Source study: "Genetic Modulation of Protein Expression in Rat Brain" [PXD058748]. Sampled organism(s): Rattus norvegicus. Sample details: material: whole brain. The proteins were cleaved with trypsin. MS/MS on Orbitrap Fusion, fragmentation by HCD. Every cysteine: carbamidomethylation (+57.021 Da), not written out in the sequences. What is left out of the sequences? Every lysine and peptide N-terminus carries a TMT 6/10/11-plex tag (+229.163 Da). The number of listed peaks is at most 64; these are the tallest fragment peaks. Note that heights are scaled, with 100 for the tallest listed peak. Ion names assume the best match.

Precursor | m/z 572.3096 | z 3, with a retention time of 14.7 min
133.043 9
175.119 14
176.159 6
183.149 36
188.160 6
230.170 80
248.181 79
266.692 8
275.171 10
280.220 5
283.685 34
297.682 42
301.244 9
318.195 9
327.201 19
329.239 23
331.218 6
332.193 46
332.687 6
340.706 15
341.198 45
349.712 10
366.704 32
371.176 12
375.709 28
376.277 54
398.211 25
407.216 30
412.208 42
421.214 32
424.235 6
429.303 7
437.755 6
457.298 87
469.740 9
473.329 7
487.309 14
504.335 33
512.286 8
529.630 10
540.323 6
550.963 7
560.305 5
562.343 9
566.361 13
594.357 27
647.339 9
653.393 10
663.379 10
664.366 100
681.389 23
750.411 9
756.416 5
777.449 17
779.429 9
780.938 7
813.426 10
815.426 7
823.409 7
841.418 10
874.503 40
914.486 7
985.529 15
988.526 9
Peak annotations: 376.28 y(1) +K | 504.34 y(2) +Q | 664.37 y(3) +C | 332.69 y(3)++ | 777.45 y(4) +I | 874.50 y(5) +P | 437.76 y(5)++ | 329.24 b(1) +V | 457.30 b(2) +Q | 594.36 b(3) +H | 297.68 b(3)++ | 681.39 b(4) +S | 341.20 b(4)++ | 841.42 b(5) +C | 421.21 b(5)++ | 469.74 b(6)++ +P | 487.31 y(2)-NH3 | 647.34 y(3)-NH3 | 663.38 b(4)-H2O | 332.19 b(4)-H2O++ | 823.41 b(5)-H2O | 412.21 b(5)-H2O++ | 301.24 a(1) | 429.30 a(2) | 566.36 a(3) | 653.39 a(4) | 813.43 a(5) | 371.18 internal CPI | 133.04 immonium C(cam) | 230.17 intact tag
Potential peptides: {"VQHSCPICQK": "near certain"}
Modified residues: only the fixed ones
Mass error: +0.6 ppm
Share of listed intensity explained: 63%
Backbone bonds with an ion: 9 of 9
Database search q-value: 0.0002
Observed mass: 1713.907 Da